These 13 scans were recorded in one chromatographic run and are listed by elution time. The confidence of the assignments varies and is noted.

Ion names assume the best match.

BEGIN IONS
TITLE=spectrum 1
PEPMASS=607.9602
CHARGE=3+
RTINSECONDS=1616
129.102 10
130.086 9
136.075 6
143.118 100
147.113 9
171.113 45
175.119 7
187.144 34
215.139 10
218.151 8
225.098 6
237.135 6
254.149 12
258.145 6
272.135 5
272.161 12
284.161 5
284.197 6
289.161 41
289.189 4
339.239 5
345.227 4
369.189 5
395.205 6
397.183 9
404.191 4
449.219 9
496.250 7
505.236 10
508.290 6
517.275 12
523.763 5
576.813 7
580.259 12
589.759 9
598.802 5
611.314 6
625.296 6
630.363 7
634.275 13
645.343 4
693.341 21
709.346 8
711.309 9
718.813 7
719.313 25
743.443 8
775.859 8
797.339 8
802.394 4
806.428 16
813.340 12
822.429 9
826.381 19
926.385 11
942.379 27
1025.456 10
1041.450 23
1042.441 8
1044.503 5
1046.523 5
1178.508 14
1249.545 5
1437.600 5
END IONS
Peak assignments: y1 (175.119), y2 (289.161), y3 (404.191), y4 (505.236), y5 (634.275), y6 (797.339), y7 (926.385), y8 (1025.456), y9 (1178.508), y9^2 (589.759), y10 (1249.545), y12^2 (719.313), y13^2 (775.859), y14^2 (826.381), b2 (171.113), b3 (272.161), y2-NH3 (272.135), b3-H2O (254.149), a2 (143.118), int. IT-CO (187.144), int. IT (215.139), int. AH[+15.9949] (225.098), immonium Y (136.075)
Interpretation: GITISTAH[+15.9949]VEYETDNR
P(correct): 45%
Precursor neutral mass: 1820.859 Da

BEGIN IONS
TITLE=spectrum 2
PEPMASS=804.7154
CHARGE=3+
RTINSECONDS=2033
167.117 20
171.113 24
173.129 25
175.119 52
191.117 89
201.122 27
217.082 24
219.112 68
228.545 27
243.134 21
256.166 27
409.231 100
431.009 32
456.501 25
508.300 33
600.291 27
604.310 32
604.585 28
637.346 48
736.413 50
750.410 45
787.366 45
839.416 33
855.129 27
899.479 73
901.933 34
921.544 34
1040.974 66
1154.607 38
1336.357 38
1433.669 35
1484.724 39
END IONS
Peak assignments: y1 (175.119), y3 (409.231), y4 (508.300), y5 (637.346), y6 (736.413), y7 (899.479), y12 (1484.724), y18^2 (1040.974), b2 (219.112), a2 (191.117), int. DT (217.082)
Interpretation: AFLDTN[+0.9840]GAHQENDVYVEVPHR
P(correct): 80%
Other possibilities: AFLDTNGAHQEN[+0.9840]DVYVEVPHR [5%]
Protein: Phosphoribosylformylglycinamidine synthase (ANACAC_00434, B0MA60) | Precursor neutral mass: 2411.124 Da

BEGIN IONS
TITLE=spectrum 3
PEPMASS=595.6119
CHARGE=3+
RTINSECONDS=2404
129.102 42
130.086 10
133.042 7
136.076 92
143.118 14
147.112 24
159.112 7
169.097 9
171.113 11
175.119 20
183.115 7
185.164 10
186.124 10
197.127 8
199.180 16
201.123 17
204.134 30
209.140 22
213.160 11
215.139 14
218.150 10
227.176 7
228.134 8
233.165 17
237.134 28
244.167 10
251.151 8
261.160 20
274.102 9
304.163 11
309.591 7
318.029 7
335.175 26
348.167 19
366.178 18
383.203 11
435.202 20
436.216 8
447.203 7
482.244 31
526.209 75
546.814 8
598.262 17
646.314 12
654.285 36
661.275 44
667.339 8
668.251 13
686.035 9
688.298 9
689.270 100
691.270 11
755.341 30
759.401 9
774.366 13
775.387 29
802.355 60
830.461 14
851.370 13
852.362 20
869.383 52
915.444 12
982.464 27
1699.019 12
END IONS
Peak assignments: y1 (147.112), y2 (204.134), y3 (335.175), y4 (482.244), y6 (654.285), y7 (755.341), y8 (869.383), y8^2 (435.202), y9 (982.464), b2 (237.134), b3 (366.178), b4 (526.209), b5 (689.270), b6 (802.355), b7 (915.444), y1-H2O (129.102), y1-NH3 (130.086), y2-H2O (186.124), y8-H2O (851.370), y8-NH3 (852.362), b3-H2O (348.167), a2 (209.140), a5 (661.275), int. IL-CO (199.180), int. IL (227.176), int. LN (228.134), int. TGD (274.102), immonium C(cam) (133.042), immonium Y (136.076)
Interpretation: HVEC[+57.0215]YILNTGDFMGK selected as M+1
P(correct): 99%
Calculated mass: 1782.8069 Da | Protein: phosphoenolpyruvate carboxykinase (ATP) (ANACAC_02536, B0MFK0) | Precursor neutral mass: 1783.814 Da (M+1 peak)

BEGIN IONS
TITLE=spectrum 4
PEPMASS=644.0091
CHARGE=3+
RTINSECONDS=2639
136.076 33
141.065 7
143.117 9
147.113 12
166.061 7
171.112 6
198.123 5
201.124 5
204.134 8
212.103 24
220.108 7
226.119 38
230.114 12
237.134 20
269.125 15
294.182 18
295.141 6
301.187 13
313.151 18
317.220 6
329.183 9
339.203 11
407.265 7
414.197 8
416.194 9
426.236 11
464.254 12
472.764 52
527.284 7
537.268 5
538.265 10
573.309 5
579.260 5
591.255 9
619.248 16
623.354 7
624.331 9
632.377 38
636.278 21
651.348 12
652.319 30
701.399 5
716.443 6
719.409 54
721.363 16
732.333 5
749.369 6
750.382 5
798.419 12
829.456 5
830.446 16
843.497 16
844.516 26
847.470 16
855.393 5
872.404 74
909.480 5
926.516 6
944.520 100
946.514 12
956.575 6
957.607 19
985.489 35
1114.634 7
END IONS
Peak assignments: y1 (147.113), y2 (294.182), y3 (407.265), y3^2 (204.134), y5 (632.377), y6 (719.409), y7 (847.470), y8 (944.520), y8^2 (472.764), y10 (1114.634), y14^2 (798.419), b2 (237.134), b6 (652.319), b8 (872.404), b9 (985.489), y6-H2O (701.399), y7-H2O (829.456), y7-NH3 (830.446), y8-H2O (926.516), y8-NH3^2 (464.254), int. GL-CO (143.117), int. GL (171.112), int. PQ-CO (198.123), int. PQ (226.119), int. PGN (269.125), int. PQS-H2O (295.141), int. PQS (313.151), int. LPQ (339.203), int. PGNF (416.194), int. LPQS (426.236), int. PQSPQ (538.265), int. PGNFY (579.260), int. PGNFYG (636.278), int. PQSPQL (651.348), immonium Y (136.076)
Interpretation: VHPGNFYGLPQSPQLFK selected as M+1
P(correct): 99%
Calculated mass: 1927.9945 Da | Protein: Aspartate--tRNA ligase (aspS, B0MCR3) | Precursor neutral mass: 1929.005 Da (M+1 peak)

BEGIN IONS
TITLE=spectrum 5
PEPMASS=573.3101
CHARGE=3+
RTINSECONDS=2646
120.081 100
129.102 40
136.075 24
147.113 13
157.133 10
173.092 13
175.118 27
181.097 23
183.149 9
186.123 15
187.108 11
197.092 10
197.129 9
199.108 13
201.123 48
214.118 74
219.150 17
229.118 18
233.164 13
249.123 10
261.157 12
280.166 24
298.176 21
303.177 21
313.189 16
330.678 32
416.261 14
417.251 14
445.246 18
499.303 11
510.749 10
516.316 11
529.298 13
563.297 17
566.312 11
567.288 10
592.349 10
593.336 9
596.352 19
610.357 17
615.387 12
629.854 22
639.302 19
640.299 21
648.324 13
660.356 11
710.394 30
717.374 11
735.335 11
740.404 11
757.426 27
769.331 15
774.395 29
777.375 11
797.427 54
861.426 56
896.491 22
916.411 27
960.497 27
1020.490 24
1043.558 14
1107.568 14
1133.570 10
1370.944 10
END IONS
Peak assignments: y1 (175.118), y3 (303.177), y4 (416.261), y5 (563.297), y6 (660.356), y6^2 (330.678), y7 (717.374), y8 (774.395), y9 (861.426), y10 (960.497), y11 (1107.568), b2 (214.118), b3 (313.189), b6 (610.357), b7 (757.426), y5-CH4SO (499.303), y6-CH4SO (596.352), y8-CH4SO (710.394), y9-CH4SO (797.427), y10-CH4SO (896.491), y11-CH4SO (1043.558), b2-NH3 (197.092), b6-H2O (592.349), b6-NH3 (593.336), b7-NH3 (740.404), a2 (186.123), int. PT-H2O (181.097), int. VS (187.108), int. VP (197.129), int. PT (199.108), int. TV (201.123), int. VPT-H2O (280.166), int. VPT (298.176), int. PTVF (445.246), immonium F (120.081)
Interpretation: VNVPTVFVSGGPM[+15.9949]LAGR selected as M+1
P(correct): 98%
Calculated mass: 1715.9029 Da | Protein: Dihydroxy-acid dehydratase (ilvD, B0MCE3) | Precursor neutral mass: 1716.908 Da (M+1 peak)

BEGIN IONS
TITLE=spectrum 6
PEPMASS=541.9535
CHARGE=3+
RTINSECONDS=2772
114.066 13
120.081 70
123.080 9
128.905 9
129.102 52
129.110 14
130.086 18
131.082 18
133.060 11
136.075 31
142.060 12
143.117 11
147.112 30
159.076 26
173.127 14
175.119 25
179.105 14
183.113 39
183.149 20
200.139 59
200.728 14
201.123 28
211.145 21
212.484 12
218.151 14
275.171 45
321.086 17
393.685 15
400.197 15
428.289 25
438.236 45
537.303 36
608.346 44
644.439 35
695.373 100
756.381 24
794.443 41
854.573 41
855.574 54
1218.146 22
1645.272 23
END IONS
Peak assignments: y1 (147.112), y2 (218.151), y3 (275.171), y4 (438.236), y5 (537.303), y6 (608.346), y7 (695.373), y8 (794.443), b2 (159.076), y1-H2O (129.102), y1-NH3 (130.086), y2-H2O (200.139), y2-NH3 (201.123), a2 (131.082), immonium Y (136.075)
Interpretation: GTSDQLGGIVSAVYGAK selected as M+1
P(correct): 99%
Calculated mass: 1621.8312 Da | Protein: Selenium metabolism hydrolase (ANACAC_03785, B0MJH3) | Precursor neutral mass: 1622.839 Da (M+1 peak)

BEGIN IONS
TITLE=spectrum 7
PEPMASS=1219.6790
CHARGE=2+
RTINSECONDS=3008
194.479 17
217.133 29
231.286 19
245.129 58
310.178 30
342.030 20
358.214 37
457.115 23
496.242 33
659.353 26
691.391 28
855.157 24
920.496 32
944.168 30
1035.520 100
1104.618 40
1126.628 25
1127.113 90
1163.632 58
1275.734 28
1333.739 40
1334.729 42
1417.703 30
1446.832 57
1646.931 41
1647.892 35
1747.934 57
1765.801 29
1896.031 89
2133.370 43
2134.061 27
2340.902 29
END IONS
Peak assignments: y2 (310.178), y4 (496.242), y9 (1035.520), y10 (1163.632), y12 (1333.739), y13 (1446.832), y15 (1646.931), y16 (1747.934), y20^2 (1126.628), b10 (1104.618), y8-H2O (920.496), int. PFI (358.214)
Interpretation: GKPFIFTAEIAVKPEVTLGEYK selected as M+1
P(correct): 90%
Calculated mass: 2436.3304 Da | Protein: Trigger factor (tig, B0MBM3) | Precursor neutral mass: 2437.343 Da (M+1 peak)

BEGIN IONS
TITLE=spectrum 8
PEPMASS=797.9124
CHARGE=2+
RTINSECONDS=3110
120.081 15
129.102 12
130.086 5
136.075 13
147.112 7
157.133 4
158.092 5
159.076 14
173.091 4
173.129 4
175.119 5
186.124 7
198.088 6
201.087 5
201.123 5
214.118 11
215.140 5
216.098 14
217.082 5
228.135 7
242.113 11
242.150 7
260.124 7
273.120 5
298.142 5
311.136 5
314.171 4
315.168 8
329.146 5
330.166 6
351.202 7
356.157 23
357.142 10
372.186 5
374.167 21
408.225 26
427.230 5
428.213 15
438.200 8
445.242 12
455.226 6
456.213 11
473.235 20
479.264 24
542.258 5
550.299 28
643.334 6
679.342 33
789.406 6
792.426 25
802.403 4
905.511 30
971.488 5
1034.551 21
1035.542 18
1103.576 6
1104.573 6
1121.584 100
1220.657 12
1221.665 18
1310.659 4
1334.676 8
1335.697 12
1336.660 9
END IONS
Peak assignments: y1 (147.112), y3 (351.202), y4 (408.225), y5 (479.264), y6 (550.299), y7 (679.342), y8 (792.426), y9 (905.511), y10 (1034.551), y11 (1121.584), y12 (1220.657), b2 (159.076), b3 (260.124), b4 (374.167), b5 (473.235), b8 (802.403), y1-H2O (129.102), y1-NH3 (130.086), y11-H2O (1103.576), b3-H2O (242.113), b4-H2O (356.157), b4-NH3 (357.142), b5-H2O (455.226), b5-NH3 (456.213), b6-H2O (542.258), a5 (445.242), int. EA-CO (173.091), int. NV-CO (186.124), int. TN-H2O (198.088), int. EA (201.087), int. NV (214.118), int. TN (216.098), int. SE (217.082), int. GTN (273.120), int. IEA (314.171), int. TNV (315.168), int. EAAG (329.146), int. SEL (330.166), int. GTNV (372.186), immonium F (120.081), y11-H2O isotope (1104.573), y12 isotope (1221.665)
Interpretation: TGTNVSELIEAAGGFK selected as M+1
P(correct): 99%
Calculated mass: 1592.8046 Da | Protein: Ion-translocating oxidoreductase complex subunit C (rnfC, B0MDN1) | Precursor neutral mass: 1593.810 Da (M+1 peak)

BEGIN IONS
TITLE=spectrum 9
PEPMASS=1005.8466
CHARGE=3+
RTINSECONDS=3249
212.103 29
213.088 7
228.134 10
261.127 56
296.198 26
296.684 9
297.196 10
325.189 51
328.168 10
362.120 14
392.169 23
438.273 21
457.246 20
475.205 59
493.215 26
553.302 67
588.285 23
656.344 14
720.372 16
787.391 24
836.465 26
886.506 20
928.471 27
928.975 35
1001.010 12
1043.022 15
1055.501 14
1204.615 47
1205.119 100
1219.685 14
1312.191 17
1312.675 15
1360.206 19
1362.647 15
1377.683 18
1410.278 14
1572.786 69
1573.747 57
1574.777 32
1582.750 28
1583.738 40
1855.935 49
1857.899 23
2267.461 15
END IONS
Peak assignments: y12 (1362.647), y14 (1572.786), y17 (1855.935), y17^2 (928.471), y22^2 (1204.615), b2 (261.127), b3 (392.169), b4 (493.215), b3-CH4SO (328.168), b4-H2O (475.205), b5-H2O (588.285), int. IPN (325.189), int. IPNI (438.273), int. PNIID (553.302), y17^2 isotope (928.975), y22^2 isotope (1205.119)
Interpretation: IM[+15.9949]MTIPNIIDPSVPIGKDDSENVEIEK selected as M+2
P(correct): 85%
Calculated mass: 3012.5035 Da | Protein: Serine--tRNA ligase (serS, B0MH54) | Precursor neutral mass: 3014.518 Da (M+2 peak)

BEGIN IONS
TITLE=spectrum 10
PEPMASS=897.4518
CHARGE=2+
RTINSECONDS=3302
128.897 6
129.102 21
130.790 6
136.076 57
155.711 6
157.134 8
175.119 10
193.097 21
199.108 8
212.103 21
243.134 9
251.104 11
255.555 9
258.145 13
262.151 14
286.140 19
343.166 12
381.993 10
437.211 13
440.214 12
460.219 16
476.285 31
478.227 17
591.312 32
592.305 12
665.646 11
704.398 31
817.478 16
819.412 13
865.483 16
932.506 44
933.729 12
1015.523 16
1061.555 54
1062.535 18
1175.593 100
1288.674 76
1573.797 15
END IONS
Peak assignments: y1 (175.119), y2 (262.151), y4 (476.285), y5 (591.312), y6 (704.398), y7 (817.478), y8 (932.506), y9 (1061.555), y10 (1175.593), y11 (1288.674), y14 (1573.797), a2 (193.097), int. N[+0.9840]GL (286.140), immonium Y (136.076)
Interpretation: GYN[+0.9840]GLLNEDIIDLTSR
P(correct): 90%
Calculated mass: 1792.8843 Da | Protein: ATP-dependent 6-phosphofructokinase (pfkA, B0MAK6) | Precursor neutral mass: 1792.889 Da

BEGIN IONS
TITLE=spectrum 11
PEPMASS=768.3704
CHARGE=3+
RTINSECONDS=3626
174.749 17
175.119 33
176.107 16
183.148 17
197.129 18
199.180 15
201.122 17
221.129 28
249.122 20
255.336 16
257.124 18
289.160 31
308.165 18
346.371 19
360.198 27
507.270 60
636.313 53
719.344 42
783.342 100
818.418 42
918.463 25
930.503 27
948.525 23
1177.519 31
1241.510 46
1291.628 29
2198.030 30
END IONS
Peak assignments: y1 (175.119), y2 (289.160), y3 (360.198), y4 (507.270), y5 (636.313), y6 (783.342), y10 (1241.510), b2 (249.122), b12 (1291.628), y6-CH4SO (719.344), y7-CH4SO (818.418), b9-H2O (930.503), a2 (221.129)
Interpretation: FTLTTN[+0.9840]GVLLDDEVM[+15.9949]EFANR selected as M+1
P(correct): 90%
Calculated mass: 2301.0835 Da | Protein: Six-Cys-in-45 modification radical SAM protein (ANACAC_00913, B0MBX0) | Precursor neutral mass: 2302.089 Da (M+1 peak)

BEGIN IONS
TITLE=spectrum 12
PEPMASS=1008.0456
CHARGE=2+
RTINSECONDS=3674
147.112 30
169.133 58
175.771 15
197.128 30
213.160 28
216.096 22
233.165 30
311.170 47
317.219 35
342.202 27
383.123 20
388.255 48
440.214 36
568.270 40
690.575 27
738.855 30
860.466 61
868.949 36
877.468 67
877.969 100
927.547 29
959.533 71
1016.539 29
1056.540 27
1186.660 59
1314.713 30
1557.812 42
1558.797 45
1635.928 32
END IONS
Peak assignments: y1 (147.112), y3 (317.219), y4 (388.255), y8 (860.466), y9 (959.533), y11 (1186.660), y12 (1314.713), y14 (1557.812), y16^2 (877.468), y16-NH3^2 (868.949), a2 (233.165), int. PV-CO (169.133), int. PV (197.128), int. LV (213.160), int. PVN (311.170), int. PVNE (440.214), int. PVNEQ (568.270), y16^2 isotope (877.969)
Interpretation: FLPVNEQNLVC[+57.0215]QAIAAVK selected as M+1
P(correct): 95%
Calculated mass: 2013.0717 Da | Protein: 4-diphosphocytidyl-2-C-methyl-D-erythritol kinase (ispE, B0MH99) | Precursor neutral mass: 2014.077 Da (M+1 peak)

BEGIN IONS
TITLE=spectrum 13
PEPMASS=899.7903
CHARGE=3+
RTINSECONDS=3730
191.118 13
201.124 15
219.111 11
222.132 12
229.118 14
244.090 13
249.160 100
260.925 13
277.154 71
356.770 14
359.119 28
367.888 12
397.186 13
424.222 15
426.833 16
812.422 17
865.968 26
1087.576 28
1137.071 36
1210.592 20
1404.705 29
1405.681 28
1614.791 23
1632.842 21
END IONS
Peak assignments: y9 (1087.576), y12 (1404.705), y15^2 (865.968), y20^2 (1137.071), y21^2 (1210.592), b2 (277.154), b3 (424.222), y14-NH3 (1614.791), a2 (249.160), int. FA-CO (191.118), int. VT (201.124), int. FA (219.111), int. DL (229.118), int. DQ (244.090), int. DQD (359.119)
Interpretation: LYFADQDLVQVTTDHSFVEELVK selected as M+1
P(correct): 60%
Precursor neutral mass: 2696.349 Da (M+1 peak)

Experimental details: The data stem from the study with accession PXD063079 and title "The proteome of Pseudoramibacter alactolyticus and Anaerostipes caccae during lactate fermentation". Organisms in this study: Anaerostipes caccae and Pseudoramibacter alactolyticus. The sample: material: cells; time: mid-exponential phase. The proteins were cleaved with trypsin. Instrument: Q Exactive; fragmentation: HCD.